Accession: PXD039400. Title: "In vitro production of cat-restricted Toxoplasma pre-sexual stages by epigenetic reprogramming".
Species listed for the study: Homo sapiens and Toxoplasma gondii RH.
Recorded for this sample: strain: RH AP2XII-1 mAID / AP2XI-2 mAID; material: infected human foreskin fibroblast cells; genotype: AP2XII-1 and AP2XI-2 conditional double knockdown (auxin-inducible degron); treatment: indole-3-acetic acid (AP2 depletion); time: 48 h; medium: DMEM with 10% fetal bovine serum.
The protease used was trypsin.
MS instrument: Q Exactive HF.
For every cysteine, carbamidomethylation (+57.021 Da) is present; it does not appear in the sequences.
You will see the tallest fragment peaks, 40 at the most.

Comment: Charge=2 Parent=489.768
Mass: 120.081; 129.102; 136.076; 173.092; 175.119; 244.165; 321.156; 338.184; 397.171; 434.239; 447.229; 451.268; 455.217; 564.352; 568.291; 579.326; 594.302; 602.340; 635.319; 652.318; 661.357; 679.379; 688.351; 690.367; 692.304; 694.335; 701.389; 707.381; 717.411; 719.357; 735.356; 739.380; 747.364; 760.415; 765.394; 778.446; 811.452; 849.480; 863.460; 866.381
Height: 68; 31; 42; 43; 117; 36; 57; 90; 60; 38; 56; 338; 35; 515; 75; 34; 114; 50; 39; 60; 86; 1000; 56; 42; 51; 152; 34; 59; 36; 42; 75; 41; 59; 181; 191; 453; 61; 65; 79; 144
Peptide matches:
1. EAVDILYR (confident)
Mods: none; Monoisotopic mass: 977.5182 Da; Matched intensity: 59%; Backbone bonds with an ion: 7 of 7; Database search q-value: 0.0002; Precursor neutral mass: 977.521 Da; Order not shown by the fragments: none
Peaks accounted for: y1 at 175.119, y2 at 338.184, y3 at 451.268, y4 at 564.352, y5 at 679.379, y6 at 778.446, y7 at 849.480, y2-NH3 at 321.156, y3-NH3 at 434.239, b4-H2O at 397.171, a2 at 173.092, immonium Y at 136.076